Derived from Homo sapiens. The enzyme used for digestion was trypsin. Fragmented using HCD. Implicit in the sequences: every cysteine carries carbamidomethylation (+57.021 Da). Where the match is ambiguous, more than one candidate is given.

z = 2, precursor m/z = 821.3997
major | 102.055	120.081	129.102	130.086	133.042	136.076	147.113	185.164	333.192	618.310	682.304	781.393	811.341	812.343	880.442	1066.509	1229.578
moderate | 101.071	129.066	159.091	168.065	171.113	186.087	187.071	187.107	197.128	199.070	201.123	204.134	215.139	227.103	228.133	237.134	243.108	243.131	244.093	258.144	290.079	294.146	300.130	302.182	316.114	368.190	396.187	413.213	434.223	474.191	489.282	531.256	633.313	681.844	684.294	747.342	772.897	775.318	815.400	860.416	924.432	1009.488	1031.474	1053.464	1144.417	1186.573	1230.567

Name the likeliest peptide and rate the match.
1. LGGGQYGEVYEGVWK, probability 0.99

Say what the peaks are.
y_9	1066.509
y_10	1229.578
y_6	781.393
y_1	147.113
y_1-H2O	129.102
y_2	333.192
Imm-Y	136.076
Imm-E	102.055
y_7	880.442
y_1-NH3	130.086
internal GGQ	243.108
b_5-NH3	396.187
Imm-W	159.091
b_3	228.133
y_4	489.282
internal GGGQ	300.130
b_5	413.213
Imm-Q	101.071
b_2	171.113
y_8	1009.488

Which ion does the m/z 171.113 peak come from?
The signal at m/z 171.113 is annotated b_2: the first 2 residues (LG), charge 1+.